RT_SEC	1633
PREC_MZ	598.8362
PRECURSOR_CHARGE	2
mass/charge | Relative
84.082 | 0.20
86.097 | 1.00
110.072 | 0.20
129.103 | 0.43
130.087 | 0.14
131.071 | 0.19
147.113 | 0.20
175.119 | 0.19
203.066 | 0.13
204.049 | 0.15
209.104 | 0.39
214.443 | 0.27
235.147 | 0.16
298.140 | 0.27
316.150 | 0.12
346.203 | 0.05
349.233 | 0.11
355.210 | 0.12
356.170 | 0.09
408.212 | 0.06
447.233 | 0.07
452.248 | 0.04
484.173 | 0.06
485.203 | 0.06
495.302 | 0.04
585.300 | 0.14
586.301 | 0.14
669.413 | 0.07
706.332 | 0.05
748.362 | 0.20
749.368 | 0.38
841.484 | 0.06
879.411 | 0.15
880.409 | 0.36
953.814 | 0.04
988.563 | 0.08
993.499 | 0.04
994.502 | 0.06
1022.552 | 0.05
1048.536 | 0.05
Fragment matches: [(175.119, "y1 +R"), (669.413, "y6"), (841.484, "y8 +TA"), (988.563, "y9 +F"), (209.104, "b2 +AH"), (356.170, "b3 +F"), (1022.552, "b10"), (495.302, "int. PAGLR"), (86.097, "L/I immonium"), (110.072, "H immonium")]
Candidate: AHFTAPAGLRR
Confidence: 90%
PTMs: none
Bond coverage: 4 of 10
Source protein: 60S ribosomal protein L26, putative (PF3D7_0312800, O77364)
Protein positions: 17-27
Taxon: Plasmodium falciparum
Precursor neutral mass: 1195.658 Da
Order taken from the database: A1-H2, T4-A5, P6-R10
Another precursor seems to contribute: DSIMYTEHAK/2 at m/z 597.78, with y1 147.113, b2 203.066, b3 316.150, y3 355.210, y5 585.300, y6 748.362

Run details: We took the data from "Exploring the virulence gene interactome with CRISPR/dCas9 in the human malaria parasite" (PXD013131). Material from Plasmodium falciparum 3D7 was analysed. Sample conditions: strain: 3D7. The proteins underwent trypsin digestion. Note that the data were acquired on Q Exactive HF-X with HCD fragmentation.